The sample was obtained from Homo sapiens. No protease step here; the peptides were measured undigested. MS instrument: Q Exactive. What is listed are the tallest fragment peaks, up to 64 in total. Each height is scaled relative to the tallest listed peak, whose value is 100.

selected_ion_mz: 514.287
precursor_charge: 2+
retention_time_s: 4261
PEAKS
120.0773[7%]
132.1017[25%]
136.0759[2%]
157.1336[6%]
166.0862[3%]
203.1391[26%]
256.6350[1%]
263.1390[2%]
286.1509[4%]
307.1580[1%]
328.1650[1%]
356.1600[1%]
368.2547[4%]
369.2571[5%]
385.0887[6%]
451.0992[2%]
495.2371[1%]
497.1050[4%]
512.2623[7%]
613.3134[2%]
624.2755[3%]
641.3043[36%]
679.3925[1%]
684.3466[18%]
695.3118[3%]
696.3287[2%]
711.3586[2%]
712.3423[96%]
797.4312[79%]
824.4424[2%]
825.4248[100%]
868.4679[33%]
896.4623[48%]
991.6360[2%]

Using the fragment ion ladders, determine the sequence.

Charge 2+ and m/z 514.287 put the neutral mass of the precursor at 1026.559 Da.

b ladder from the N-terminus, baseline proton = 1.007:
b ion 356.1600: +355.1527 = a gap (residues unknown)
b ion 512.2623: +156.1023 = R
b ion 641.3043: +129.0420 = E
b ion 712.3423: +71.0380 = A
b ion 825.4248: +113.0825 = L/I
b ion 896.4623: +71.0375 = A
Going from the last b ion to the whole peptide (MH+ minus water): 113.09 = L/I

These singly charged ions give only part of the sequence: [gap 355.1527]REALAL. Mass does not tell L from I, so L stands for either.

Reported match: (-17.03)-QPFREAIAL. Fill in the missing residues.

355.1527 Da is (-17.03)-QPF, whose residues add up to 355.153.
Whole peptide: calculated 1026.550 Da, measured 1026.559.

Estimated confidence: 99%
Identified fragments: 132.1017 [y1], 203.1391 [y2], 356.1600 [b3], 512.2623 [b4], 256.6350 [b4²⁺], 641.3043 [b5], 712.3423 [b6], 825.4248 [b7], 896.4623 [b8], 495.2371 [b4-NH3], 624.2755 [b5-NH3], 695.3118 [b6-NH3], 328.1650 [a3], 613.3134 [a5], 684.3466 [a6], 797.4312 [a7], 868.4679 [a8], 286.1509 [internal RE]